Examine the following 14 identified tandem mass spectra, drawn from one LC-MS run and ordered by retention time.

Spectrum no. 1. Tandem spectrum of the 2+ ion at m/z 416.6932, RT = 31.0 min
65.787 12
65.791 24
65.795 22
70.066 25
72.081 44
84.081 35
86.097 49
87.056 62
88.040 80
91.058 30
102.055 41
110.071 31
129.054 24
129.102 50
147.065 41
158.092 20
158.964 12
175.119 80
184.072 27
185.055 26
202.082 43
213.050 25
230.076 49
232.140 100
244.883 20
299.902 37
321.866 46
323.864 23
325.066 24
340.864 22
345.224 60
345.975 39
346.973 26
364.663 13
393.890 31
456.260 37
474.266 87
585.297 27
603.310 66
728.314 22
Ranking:
- NDEELGR	99%
Bond coverage: 5 of 6; Order not fixed by the main ion series: N1-D2
Annotation: {"232.140": "y2", "474.266": "y4", "88.040": "imm. D", "175.119": "y1", "603.310": "y5", "87.056": "a1", "345.224": "y3", "230.076": "b2", "86.097": "imm. L/I", "202.082": "a2", "102.055": "imm. E", "456.260": "y4-H2O", "585.297": "y5-H2O", "213.050": "b2-NH3", "158.092": "y1-NH3"}

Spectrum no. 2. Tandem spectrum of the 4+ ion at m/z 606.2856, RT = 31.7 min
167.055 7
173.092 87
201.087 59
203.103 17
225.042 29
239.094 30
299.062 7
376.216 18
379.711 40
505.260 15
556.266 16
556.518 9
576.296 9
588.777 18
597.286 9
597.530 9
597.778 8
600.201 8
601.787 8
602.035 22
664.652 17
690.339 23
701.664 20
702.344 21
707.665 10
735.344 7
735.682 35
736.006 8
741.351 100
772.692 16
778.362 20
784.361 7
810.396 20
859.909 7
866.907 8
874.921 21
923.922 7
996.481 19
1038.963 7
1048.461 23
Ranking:
- AETEDKESEVKKNEDNAETQK	99%
Bond coverage: 12 of 20; Order not fixed by the main ion series: D5-K6, S8-K11, N13-D15, T19-K21
Annotation: {"741.351": "y19^3+", "173.092": "a2", "201.087": "b2", "690.339": "y6", "1048.461": "y9", "602.035": "prec-NH3^4+", "874.921": "y15^2+", "810.396": "y14^2+", "996.481": "y17^2+", "376.216": "y3", "588.777": "y10^2+", "664.652": "y17^3+", "556.266": "y19^4+", "505.260": "y4", "707.665": "y18^3+", "556.518": "y19^4+ M+1", "576.296": "y5", "601.787": "prec-H2O^4+", "866.907": "b15^2+", "923.922": "b16^2+", "784.361": "y20^3+"}

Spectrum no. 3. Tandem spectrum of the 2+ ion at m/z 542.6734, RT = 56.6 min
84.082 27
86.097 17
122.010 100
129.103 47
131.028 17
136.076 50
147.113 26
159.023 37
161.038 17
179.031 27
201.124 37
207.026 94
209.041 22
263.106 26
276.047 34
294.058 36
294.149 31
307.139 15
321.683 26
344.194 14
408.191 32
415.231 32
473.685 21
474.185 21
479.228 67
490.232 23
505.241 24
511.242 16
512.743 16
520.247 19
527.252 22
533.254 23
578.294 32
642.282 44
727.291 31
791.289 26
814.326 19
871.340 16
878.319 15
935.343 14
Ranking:
- C[+45.9877]GSC[+45.9877]YANM[+15.9949]K	90%
Annotation: {"122.010": "a1", "207.026": "b2", "479.228": "y4", "136.076": "imm. Y", "129.103": "y1-H2O", "294.058": "b3", "276.047": "b3-H2O", "578.294": "y5-CH4SO", "408.191": "y3", "415.231": "y4-CH4SO", "727.291": "y6-CH4SO", "294.149": "y2", "84.082": "imm. K-NH3", "179.031": "a2", "147.113": "y1", "791.289": "y6", "814.326": "y7-CH4SO", "871.340": "y8-CH4SO", "878.319": "y7", "344.194": "y3-CH4SO", "935.343": "y8"}

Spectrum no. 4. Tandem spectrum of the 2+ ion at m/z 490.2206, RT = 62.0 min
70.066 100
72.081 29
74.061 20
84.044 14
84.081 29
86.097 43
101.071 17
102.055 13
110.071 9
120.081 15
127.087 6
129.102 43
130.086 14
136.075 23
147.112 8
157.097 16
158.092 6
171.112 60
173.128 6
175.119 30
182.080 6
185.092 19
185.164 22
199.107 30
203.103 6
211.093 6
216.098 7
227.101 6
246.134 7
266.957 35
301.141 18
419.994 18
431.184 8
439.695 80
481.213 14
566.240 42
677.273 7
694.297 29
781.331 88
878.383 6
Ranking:
- TPSQC[+45.9877]LER	90%
Annotation: {"70.066": "imm. P", "781.331": "y6", "439.695": "y7^2+", "171.112": "a2", "86.097": "imm. L/I", "566.240": "y4", "175.119": "y1", "199.107": "b2", "694.297": "y5", "74.061": "a1", "185.092": "internal-PS", "101.071": "imm. Q", "157.097": "internal-PS-CO", "84.044": "imm. E-H2O", "481.213": "prec-H2O^2+", "102.055": "imm. E", "431.184": "y7-NH3^2+", "677.273": "y5-NH3", "216.098": "internal-SQ", "878.383": "y7", "158.092": "y1-NH3"}

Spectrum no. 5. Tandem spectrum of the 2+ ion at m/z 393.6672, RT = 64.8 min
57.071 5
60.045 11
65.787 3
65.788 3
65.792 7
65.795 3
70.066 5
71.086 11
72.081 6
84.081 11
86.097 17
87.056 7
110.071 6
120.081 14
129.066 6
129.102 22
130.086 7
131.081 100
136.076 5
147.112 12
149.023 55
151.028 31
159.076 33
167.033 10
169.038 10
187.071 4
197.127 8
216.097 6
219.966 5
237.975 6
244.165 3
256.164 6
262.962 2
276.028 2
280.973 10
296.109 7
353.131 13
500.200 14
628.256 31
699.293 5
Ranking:
- SAGAFGC[+45.9877]K	90%
Annotation: {"131.081": "a2", "159.076": "b2", "628.256": "y6", "129.102": "y1-H2O", "120.081": "imm. F", "500.200": "y4", "353.131": "y3", "147.112": "y1", "60.045": "a1", "84.081": "imm. K-NH3", "296.109": "y2", "130.086": "y1-NH3", "216.097": "b3", "129.066": "internal-AG", "699.293": "y7"}

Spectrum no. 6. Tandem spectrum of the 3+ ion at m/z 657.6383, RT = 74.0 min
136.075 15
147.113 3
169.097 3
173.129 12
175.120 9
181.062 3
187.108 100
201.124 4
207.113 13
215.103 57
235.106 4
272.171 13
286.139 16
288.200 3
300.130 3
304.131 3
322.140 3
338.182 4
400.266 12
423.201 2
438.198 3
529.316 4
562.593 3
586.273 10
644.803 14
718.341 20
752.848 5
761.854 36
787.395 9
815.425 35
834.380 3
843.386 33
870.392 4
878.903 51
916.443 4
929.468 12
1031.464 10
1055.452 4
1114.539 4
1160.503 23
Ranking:
- DVAYSFKEDEEEEKPR	99%
Bond coverage: 12 of 15; Order not fixed by the main ion series: D1-V2
Annotation: {"187.108": "a2", "215.103": "b2", "878.903": "y14^2+", "761.854": "y12^2+", "843.386": "y13^2+", "1160.503": "y9", "718.341": "y11^2+", "286.139": "b3", "136.075": "imm. Y", "644.803": "y10^2+", "207.113": "internal-AY-CO", "272.171": "y2", "400.266": "y3", "1031.464": "y8", "586.273": "y14^3+", "175.120": "y1", "787.395": "y6", "752.848": "y12-H2O^2+", "870.392": "y14-NH3^2+", "916.443": "y7", "235.106": "internal-AY", "322.140": "internal-AYS", "834.380": "y13-H2O^2+", "562.593": "y13^3+", "304.131": "internal-AYS-H2O"}

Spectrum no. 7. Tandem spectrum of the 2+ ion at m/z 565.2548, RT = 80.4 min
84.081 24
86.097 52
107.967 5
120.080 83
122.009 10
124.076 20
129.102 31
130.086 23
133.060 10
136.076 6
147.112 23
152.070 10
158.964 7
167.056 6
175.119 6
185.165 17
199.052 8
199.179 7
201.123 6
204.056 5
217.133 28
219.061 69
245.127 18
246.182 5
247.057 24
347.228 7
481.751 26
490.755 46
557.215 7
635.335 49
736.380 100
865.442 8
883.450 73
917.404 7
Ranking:
- C[+45.9877]PFTSNSTVK	90%
Annotation: {"736.380": "y7", "120.080": "imm. F", "883.450": "y8", "219.061": "a2", "635.335": "y6", "490.755": "y9^2+", "129.102": "y1-H2O", "217.133": "internal-PF-CO", "481.751": "y9-H2O^2+", "247.057": "b2", "84.081": "imm. K-NH3", "130.086": "y1-NH3", "147.112": "y1", "245.127": "internal-PF", "122.009": "a1", "865.442": "y8-H2O", "347.228": "y3", "201.123": "internal-TV", "246.182": "y2"}

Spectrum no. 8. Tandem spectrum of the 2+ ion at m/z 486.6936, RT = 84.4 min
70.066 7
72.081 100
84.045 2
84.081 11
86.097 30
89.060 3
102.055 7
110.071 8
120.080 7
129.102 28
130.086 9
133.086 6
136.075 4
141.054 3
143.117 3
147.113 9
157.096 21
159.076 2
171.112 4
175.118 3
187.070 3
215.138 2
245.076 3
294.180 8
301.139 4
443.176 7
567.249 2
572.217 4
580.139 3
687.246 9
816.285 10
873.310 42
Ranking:
- VGEDEC[+45.9877]FK	90%
Annotation: {"72.081": "imm. V", "873.310": "y7", "129.102": "a2", "157.096": "b2", "84.081": "imm. K-NH3", "816.285": "y6", "147.113": "y1", "687.246": "y5", "130.086": "y1-NH3", "294.180": "y2", "120.080": "imm. F", "102.055": "imm. E", "443.176": "y3", "572.217": "y4", "187.070": "internal-GE", "245.076": "internal-ED", "84.045": "imm. E-H2O", "159.076": "internal-GE-CO"}

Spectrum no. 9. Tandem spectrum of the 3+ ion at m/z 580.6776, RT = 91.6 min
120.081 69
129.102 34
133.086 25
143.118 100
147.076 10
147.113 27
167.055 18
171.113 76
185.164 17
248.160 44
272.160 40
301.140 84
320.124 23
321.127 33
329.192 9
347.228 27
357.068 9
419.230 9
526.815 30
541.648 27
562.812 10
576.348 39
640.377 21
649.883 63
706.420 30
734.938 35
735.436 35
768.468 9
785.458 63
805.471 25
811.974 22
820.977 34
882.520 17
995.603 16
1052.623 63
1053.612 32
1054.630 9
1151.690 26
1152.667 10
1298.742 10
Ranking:
- VATGLFVGLNKGHVVTK	99%
Bond coverage: 14 of 16; Order not fixed by the main ion series: G12-V14
Annotation: {"143.118": "a2", "171.113": "b2", "120.081": "imm. F", "785.458": "y15^2+", "1052.623": "y10", "649.883": "y12^2+", "248.160": "y2", "272.160": "b3", "576.348": "y11^2+", "735.436": "y14^2+ M+1", "734.938": "y14^2+", "129.102": "y1-H2O", "820.977": "y16^2+", "526.815": "y10^2+", "706.420": "y13^2+", "347.228": "y3", "147.113": "y1", "1151.690": "y11", "811.974": "y16-H2O^2+", "640.377": "y6", "882.520": "y8", "995.603": "y9", "1298.742": "y12", "419.230": "internal-TGLF", "768.468": "y7"}

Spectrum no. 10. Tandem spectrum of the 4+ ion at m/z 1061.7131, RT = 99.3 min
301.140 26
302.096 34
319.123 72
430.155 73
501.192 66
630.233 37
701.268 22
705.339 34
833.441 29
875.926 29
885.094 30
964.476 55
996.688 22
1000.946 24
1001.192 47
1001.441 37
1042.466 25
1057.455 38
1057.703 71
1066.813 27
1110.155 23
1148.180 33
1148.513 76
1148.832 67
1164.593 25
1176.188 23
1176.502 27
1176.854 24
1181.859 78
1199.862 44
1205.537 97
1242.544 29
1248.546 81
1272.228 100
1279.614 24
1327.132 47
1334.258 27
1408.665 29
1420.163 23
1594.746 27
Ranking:
- DEGQAEATNMDEDADGKKEQTDDGVSVEDTVMKENVESK	90%
Bond coverage: 15 of 38; Order not fixed by the main ion series: D1-G3, M10-D23, G24-V25, S26-V27, T30-V31, E34-K39
Annotation: {"1272.228": "y35^3+", "1205.537": "y33^3+", "1248.546": "y34^3+", "1181.859": "y32^3+", "1148.513": "y31^3+ M+1", "430.155": "b4", "1057.703": "prec-NH3^4+ M+1", "501.192": "b5", "964.476": "y8", "1057.455": "prec-NH3^4+", "630.233": "b6", "302.096": "b3", "705.339": "y6", "1148.180": "y31^3+", "875.926": "y16^2+", "1408.665": "y12", "833.441": "y7", "1594.746": "y14", "1164.593": "y10", "1279.614": "y11", "1110.155": "y30^3+", "701.268": "b7"}

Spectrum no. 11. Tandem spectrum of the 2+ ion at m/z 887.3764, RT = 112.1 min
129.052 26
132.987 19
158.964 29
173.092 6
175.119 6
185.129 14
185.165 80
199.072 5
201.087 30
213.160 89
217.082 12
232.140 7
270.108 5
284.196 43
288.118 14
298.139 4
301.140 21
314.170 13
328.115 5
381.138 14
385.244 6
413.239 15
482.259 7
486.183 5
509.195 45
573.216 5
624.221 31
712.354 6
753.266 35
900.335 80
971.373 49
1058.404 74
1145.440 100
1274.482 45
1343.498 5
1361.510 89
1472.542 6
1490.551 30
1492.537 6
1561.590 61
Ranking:
- VLAESESSAFEDQC[+45.9877]GR	90%
Annotation: {"1145.440": "y10", "1361.510": "y12", "213.160": "b2", "900.335": "y7", "185.165": "a2", "1058.404": "y9", "1561.590": "y14", "971.373": "y8", "1274.482": "y11", "509.195": "y4", "284.196": "b3", "753.266": "y6", "624.221": "y5", "201.087": "internal-AE", "1490.551": "y13", "413.239": "b4", "288.118": "internal-AES", "185.129": "internal-LA", "381.138": "y3", "314.170": "internal-LAE", "217.082": "internal-ES", "232.140": "y2", "482.259": "b5-H2O", "1472.542": "y13-H2O", "175.119": "y1", "385.244": "a4", "173.092": "internal-AE-CO", "270.108": "internal-AES-H2O", "1343.498": "y12-H2O", "486.183": "y8^2+", "573.216": "y10^2+", "199.072": "internal-ES-H2O"}

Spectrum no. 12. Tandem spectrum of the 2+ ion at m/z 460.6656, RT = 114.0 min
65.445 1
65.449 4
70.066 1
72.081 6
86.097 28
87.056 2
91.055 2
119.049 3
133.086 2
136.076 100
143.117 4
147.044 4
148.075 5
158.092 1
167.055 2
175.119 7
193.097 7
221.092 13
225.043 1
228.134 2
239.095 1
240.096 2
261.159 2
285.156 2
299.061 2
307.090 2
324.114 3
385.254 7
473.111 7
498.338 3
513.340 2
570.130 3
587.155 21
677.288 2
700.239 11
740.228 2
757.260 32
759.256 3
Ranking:
- YGLNC[+45.9877]C[+45.9877]R	90%
Annotation: {"136.076": "imm. Y", "757.260": "y6", "86.097": "imm. L/I", "587.155": "y4", "221.092": "b2", "700.239": "y5", "193.097": "a2", "175.119": "y1", "473.111": "y3", "570.130": "y4-NH3", "324.114": "y2", "307.090": "y2-NH3", "87.056": "imm. N", "285.156": "internal-GLN", "228.134": "internal-LN", "740.228": "y6-NH3", "158.092": "y1-NH3"}

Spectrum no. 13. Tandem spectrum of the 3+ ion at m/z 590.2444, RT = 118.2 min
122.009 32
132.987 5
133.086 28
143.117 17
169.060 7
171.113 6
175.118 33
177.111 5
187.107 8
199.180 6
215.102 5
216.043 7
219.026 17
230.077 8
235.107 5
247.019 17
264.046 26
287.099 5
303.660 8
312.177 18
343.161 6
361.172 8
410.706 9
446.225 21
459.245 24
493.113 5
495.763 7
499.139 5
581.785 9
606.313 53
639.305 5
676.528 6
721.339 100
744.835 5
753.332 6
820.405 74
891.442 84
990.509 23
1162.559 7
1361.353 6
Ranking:
- C[+45.9877]NNDNGDVAVDFFHR	90%
Annotation: {"721.339": "y5", "891.442": "y7", "820.405": "y6", "606.313": "y4", "175.118": "y1", "122.009": "a1", "264.046": "b2", "459.245": "y3", "990.509": "y8", "446.225": "y7^2+", "312.177": "y2", "247.019": "b2-NH3", "143.117": "internal-VA-CO", "581.785": "y10^2+", "410.706": "y6^2+", "303.660": "y4^2+", "361.172": "y5^2+", "230.077": "internal-ND", "187.107": "internal-DV-CO", "1162.559": "y10", "495.763": "y8^2+", "343.161": "internal-GDVA", "171.113": "internal-VA", "753.332": "y13^2+", "493.113": "b4", "287.099": "internal-DNG", "215.102": "internal-DV"}

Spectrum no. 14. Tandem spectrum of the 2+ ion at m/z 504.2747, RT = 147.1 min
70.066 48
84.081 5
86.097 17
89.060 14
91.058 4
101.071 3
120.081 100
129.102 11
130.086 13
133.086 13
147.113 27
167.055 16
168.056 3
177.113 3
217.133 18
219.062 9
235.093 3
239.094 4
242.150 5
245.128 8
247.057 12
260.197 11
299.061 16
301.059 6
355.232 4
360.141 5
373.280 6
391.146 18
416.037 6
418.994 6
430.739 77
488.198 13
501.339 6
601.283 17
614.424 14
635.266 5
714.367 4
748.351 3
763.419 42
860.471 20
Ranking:
- FPC[+45.9877]IQIIK	90%
Annotation: {"120.081": "imm. F", "430.739": "y7^2+", "70.066": "imm. P", "763.419": "y6", "147.113": "y1", "860.471": "y7", "391.146": "internal-C[+45.9877]IQ", "217.133": "a2", "86.097": "imm. L/I", "601.283": "internal-PC[+45.9877]IQI", "614.424": "y5", "488.198": "internal-PC[+45.9877]IQ", "130.086": "y1-NH3", "247.057": "internal-PC[+45.9877]", "129.102": "y1-H2O", "260.197": "y2", "219.062": "internal-PC[+45.9877]-CO", "245.128": "b2", "501.339": "y4", "373.280": "y3", "242.150": "internal-IQ", "360.141": "internal-PC[+45.9877]I", "84.081": "imm. K-NH3", "635.266": "b5", "355.232": "internal-IQI", "714.367": "internal-PC[+45.9877]IQII", "748.351": "b6", "101.071": "imm. Q"}

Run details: Sample source (organism): Arabidopsis thaliana. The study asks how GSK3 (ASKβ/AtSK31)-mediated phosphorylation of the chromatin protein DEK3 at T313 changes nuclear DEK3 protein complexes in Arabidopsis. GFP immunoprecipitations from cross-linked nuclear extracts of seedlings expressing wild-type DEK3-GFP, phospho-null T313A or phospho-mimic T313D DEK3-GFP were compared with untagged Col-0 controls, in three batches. The sample: material: seedling nuclei; time: 10 days old; genotype: DEK3 T313A-GFP (phospho-null); treatment: GFP immunoprecipitation; extract: anti-GFP pull-down of cross-linked nuclear extract. Proteins were proteolysed with trypsin. Instrument used: Q Exactive. Fragmentation used: HCD.